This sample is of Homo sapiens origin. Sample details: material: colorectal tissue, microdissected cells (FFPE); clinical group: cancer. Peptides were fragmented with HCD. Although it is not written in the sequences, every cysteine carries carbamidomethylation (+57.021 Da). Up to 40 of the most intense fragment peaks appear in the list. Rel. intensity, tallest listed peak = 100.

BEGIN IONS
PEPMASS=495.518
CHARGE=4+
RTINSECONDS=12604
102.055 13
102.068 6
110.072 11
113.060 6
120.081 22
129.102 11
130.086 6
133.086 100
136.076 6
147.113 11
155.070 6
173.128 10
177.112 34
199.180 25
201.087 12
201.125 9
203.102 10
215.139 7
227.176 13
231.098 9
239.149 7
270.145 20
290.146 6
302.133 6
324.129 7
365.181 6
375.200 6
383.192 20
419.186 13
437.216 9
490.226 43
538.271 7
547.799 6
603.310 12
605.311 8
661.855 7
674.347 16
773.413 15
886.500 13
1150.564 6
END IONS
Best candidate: ILTEAEIDAHLVALAERD
Match probability: 99%
Modified residues: none | Elemental formula: C86H143N23O30 | Calculated mass: 1978.0371 Da | Matched intensity: 41% | Neutral mass: 1978.043 Da
Assignments: {"290.146": "y_2+", "419.186": "y_3+", "490.226": "y_4+", "603.310": "y_5+", "674.347": "y_6+", "773.413": "y_7+", "886.500": "y_8+", "547.799": "y_10++", "605.311": "y_11++", "661.855": "y_12++", "227.176": "b_2+", "538.271": "b_10-H2O++", "199.180": "a_2+", "302.133": "TEA internal", "324.129": "DAH internal", "437.216": "IDAH internal", "102.055": "Imm-E", "110.072": "Imm-H"}